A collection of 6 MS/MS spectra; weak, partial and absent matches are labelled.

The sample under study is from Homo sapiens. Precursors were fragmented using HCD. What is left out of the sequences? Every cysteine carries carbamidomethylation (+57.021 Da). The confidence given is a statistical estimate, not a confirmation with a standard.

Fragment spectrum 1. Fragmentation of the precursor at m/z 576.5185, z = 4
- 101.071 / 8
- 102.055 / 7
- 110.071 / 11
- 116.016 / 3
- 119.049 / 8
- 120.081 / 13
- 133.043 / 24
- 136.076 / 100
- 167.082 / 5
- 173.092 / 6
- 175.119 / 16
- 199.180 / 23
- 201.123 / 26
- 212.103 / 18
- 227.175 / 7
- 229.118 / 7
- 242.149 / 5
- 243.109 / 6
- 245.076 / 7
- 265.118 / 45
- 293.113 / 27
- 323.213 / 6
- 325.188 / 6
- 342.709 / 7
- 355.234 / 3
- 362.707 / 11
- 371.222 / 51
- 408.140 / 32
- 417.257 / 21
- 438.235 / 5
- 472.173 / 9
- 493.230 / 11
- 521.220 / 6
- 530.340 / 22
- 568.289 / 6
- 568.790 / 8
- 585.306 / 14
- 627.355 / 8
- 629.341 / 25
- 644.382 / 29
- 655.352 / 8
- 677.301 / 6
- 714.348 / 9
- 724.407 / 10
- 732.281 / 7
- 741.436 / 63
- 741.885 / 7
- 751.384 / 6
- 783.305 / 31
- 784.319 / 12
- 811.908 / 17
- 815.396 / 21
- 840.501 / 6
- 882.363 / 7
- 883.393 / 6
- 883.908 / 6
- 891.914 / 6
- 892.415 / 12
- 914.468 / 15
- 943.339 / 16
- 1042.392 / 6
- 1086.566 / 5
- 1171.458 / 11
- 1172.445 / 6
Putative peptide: YEDICPSTHNMDVPNIKRN, 99%
What each peak is: 417.257 y3 | 530.340 y4 | 644.382 y5 | 741.436 y6 | 371.222 y6++ | 840.501 y7 | 1086.566 y9 | 811.908 y14++ | 891.914 y15++ | 293.113 b2 | 408.140 b3 | 521.220 b4 | 732.281 b12++ | 627.355 y5-NH3 | 724.407 y6-NH3 | 362.707 y6-NH3++ | 265.118 a2 | 493.230 a4 | 201.123 DI-CO internal | 212.103 PN internal | 229.118 DI internal | 245.076 ED internal | 325.188 PNI internal | 102.055 immonium E | 110.071 immonium H | 133.043 immonium C(cam) | 136.076 immonium Y | 892.415 y15++ M+1

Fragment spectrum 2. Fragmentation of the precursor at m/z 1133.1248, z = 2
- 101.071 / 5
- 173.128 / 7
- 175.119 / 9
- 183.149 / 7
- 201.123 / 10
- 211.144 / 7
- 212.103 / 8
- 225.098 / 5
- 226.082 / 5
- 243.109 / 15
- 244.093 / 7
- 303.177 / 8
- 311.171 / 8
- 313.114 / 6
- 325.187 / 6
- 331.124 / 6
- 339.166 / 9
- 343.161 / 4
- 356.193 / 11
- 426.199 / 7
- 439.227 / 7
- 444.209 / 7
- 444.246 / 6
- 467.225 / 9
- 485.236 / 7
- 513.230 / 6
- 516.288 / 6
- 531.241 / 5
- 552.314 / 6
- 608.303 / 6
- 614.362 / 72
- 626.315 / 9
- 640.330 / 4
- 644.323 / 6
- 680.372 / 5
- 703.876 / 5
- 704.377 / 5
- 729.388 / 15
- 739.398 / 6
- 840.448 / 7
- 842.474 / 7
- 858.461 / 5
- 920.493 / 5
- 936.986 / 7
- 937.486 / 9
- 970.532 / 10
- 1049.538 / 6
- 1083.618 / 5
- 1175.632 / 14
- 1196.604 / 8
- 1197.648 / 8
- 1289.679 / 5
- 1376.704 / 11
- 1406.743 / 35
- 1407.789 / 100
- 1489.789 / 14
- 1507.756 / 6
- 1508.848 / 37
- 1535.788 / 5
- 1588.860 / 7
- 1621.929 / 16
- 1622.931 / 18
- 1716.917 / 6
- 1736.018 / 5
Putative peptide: TVN[Deamidated]QSLLTPLNLQIDPTIQR, 55%; alternatively TVNQ[Deamidated]SLLTPLNLQIDPTIQR, 40%
Same sequence; the site is what is uncertain.
What each peak is (best match): 175.119 y1 | 303.177 y2 | 614.362 y5 | 729.388 y6 | 842.474 y7 | 970.532 y8 | 1083.618 y9 | 1197.648 y10 | 1407.789 y12 | 1508.848 y13 | 1621.929 y14 | 201.123 b2 | 444.209 b4 | 531.241 b5 | 644.323 b6 | 858.461 b8 | 426.199 b4-H2O | 513.230 b5-H2O | 626.315 b6-H2O | 739.398 b7-H2O | 840.448 b8-H2O | 1406.743 b13-NH3 | 173.128 a2 | 183.149 PL-CO internal | 211.144 PL internal | 244.093 N[Deamidated]Q internal | 313.114 N[Deamidated]QS-H2O internal | 325.187 PLN internal | 331.124 N[Deamidated]QS internal | 343.161 VN[Deamidated]Q internal | 356.193 NLQ internal | 101.071 immonium Q | 1622.931 y14 M+1

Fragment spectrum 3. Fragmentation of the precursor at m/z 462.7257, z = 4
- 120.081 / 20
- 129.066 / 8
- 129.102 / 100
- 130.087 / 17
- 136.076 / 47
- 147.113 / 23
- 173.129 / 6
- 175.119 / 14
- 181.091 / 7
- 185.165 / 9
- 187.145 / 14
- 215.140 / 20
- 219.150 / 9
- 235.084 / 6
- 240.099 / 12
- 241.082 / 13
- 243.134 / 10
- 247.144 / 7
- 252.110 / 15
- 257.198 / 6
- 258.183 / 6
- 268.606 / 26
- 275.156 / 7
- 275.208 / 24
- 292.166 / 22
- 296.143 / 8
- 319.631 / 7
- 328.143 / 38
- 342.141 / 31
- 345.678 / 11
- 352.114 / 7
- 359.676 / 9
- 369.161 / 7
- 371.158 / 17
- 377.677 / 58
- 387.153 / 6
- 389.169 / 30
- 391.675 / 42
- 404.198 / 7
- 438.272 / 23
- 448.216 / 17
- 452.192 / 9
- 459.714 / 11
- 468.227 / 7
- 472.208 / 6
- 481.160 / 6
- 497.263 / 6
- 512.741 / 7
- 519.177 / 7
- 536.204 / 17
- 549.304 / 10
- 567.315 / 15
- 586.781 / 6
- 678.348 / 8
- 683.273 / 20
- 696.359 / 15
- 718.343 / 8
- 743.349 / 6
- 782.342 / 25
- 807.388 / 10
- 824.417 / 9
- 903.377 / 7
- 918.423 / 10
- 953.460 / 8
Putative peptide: NHHM[Oxidation]FVLEQEEYKK, 99%
What each peak is: 147.113 y1 | 275.208 y2 | 438.272 y3 | 567.315 y4 | 696.359 y5 | 824.417 y6 | 953.460 y7 | 252.110 b2 | 389.169 b3 | 536.204 b4 | 268.606 b4++ | 683.273 b5 | 342.141 b5++ | 782.342 b6 | 391.675 b6++ | 448.216 b7++ | 512.741 b8++ | 129.102 y1-H2O | 130.087 y1-NH3 | 257.198 y2-H2O | 258.183 y2-NH3 | 549.304 y4-H2O | 275.156 y4-H2O++ | 678.348 y5-H2O | 807.388 y6-NH3 | 404.198 y6-NH3++ | 468.227 y7-H2O++ | 235.084 b2-NH3 | 371.158 b3-H2O | 472.208 b4-CH4SO | 519.177 b4-NH3 | 718.343 b6-CH4SO | 215.140 LE-CO internal | 219.150 FV-CO internal | 243.134 LE internal | 247.144 FV internal | 292.166 YK internal | 387.153 EQE internal | 120.081 immonium F | 136.076 immonium Y

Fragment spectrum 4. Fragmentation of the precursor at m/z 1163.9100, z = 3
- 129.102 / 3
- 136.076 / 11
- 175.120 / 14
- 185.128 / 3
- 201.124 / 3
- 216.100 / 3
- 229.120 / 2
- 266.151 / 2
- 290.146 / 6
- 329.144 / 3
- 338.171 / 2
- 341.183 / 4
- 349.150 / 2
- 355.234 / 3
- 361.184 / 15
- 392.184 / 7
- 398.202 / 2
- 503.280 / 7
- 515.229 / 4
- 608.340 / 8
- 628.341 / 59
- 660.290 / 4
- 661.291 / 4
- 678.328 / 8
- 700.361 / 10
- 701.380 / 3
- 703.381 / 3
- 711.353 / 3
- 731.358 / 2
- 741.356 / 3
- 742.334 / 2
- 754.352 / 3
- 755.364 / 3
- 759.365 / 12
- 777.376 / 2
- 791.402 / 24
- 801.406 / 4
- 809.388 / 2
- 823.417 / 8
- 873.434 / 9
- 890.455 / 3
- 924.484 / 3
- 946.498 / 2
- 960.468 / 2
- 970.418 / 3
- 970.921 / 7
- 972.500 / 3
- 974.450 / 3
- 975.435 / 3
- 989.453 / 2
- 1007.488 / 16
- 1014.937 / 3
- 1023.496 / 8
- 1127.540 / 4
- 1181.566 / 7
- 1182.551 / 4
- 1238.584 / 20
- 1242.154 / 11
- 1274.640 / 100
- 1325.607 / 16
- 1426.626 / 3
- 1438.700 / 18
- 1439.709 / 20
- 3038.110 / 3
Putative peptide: IM[Oxidation]KCDVDIRKDLYANTVLSGGTTMYPGIADR, 90%
What each peak is: 175.120 y1 | 290.146 y2 | 361.184 y3 | 266.151 y5++ | 628.341 y6 | 791.402 y7 | 1023.496 y9 | 1181.566 y11 | 1238.584 y12 | 1325.607 y13 | 1438.700 y14 | 229.120 y4-NH3++ | 216.100 GGT internal | 349.150 YAN internal | 392.184 DLY internal | 136.076 immonium Y | 1439.709 y14 M+1

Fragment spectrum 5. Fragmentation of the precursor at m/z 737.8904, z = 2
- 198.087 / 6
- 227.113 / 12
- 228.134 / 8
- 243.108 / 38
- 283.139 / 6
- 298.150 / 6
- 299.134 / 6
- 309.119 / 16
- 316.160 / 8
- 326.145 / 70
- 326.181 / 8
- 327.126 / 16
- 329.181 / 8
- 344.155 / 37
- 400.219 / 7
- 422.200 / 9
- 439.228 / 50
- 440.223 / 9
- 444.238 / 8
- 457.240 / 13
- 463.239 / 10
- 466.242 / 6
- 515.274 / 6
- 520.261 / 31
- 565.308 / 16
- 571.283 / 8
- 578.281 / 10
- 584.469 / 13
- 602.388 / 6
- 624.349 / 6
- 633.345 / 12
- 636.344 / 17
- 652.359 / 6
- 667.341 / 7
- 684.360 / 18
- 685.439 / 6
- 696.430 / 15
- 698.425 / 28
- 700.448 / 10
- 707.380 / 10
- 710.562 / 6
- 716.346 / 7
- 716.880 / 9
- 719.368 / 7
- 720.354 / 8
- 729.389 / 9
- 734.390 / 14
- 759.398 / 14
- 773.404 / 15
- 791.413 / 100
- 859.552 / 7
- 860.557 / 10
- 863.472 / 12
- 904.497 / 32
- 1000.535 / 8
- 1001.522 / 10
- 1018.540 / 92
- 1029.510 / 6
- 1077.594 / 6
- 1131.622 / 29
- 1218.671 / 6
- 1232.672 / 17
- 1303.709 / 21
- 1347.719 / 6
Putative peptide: [Carbamyl]-QATINIGTIGHVAH, 99%
What each peak is: 227.113 y2 | 326.181 y3 | 463.239 y4 | 520.261 y5 | 633.345 y6 | 734.390 y7 | 791.413 y8 | 904.497 y9 | 1018.540 y10 | 1131.622 y11 | 1232.672 y12 | 1303.709 y13 | 652.359 y13++ | 243.108 b2 | 344.155 b3 | 457.240 b4 | 571.283 b5 | 684.360 b6 | 773.404 y8-H2O | 1000.535 y10-H2O | 1001.522 y10-NH3 | 326.145 b3-H2O | 327.126 b3-NH3 | 439.228 b4-H2O | 667.341 b6-NH3 | 316.160 a3 | 228.134 IN internal | 329.181 TIN internal | 400.219 ATIN internal

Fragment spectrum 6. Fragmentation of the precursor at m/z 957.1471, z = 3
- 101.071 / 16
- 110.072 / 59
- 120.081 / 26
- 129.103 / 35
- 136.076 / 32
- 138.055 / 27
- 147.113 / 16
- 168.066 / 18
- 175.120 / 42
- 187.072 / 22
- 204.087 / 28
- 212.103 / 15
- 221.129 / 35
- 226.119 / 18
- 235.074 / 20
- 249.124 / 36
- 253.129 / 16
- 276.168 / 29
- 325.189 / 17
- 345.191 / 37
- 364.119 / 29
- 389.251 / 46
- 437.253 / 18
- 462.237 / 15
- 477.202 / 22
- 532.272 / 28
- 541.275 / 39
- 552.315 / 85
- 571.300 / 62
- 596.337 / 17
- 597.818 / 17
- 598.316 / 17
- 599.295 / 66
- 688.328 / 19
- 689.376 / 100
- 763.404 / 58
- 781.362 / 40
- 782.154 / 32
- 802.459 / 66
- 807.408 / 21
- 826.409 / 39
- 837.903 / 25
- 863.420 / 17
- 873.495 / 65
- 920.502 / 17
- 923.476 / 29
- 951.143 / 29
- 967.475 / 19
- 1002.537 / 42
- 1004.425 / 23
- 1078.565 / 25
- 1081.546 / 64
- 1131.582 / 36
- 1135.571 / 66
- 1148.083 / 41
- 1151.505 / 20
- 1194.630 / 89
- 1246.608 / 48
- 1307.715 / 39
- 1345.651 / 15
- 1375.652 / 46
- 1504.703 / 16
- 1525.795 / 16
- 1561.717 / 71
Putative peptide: TFVNHPQVSALLGEEDEEALHYLTR with an M+1 precursor, 90%
What each peak is: 175.120 y1 | 276.168 y2 | 389.251 y3 | 552.315 y4 | 689.376 y5 | 345.191 y5++ | 802.459 y6 | 873.495 y7 | 437.253 y7++ | 1002.537 y8 | 1131.582 y9 | 1246.608 y10 | 1375.652 y11 | 688.328 y11++ | 1504.703 y12 | 1561.717 y13 | 781.362 y13++ | 837.903 y14++ | 1135.571 y20++ | 249.124 b2 | 462.237 b4 | 599.295 b5 | 923.476 b8 | 1081.546 b10 | 541.275 b10++ | 1194.630 b11 | 597.818 b11++ | 1307.715 b12 | 532.272 b10-H2O++ | 221.129 a2 | 571.300 a5 | 951.143 precursor-NH3+++ | 187.072 GE internal | 226.119 PQ internal | 325.189 PQV internal | 101.071 immonium Q | 110.072 immonium H | 120.081 immonium F | 136.076 immonium Y | 598.316 b11++ M+1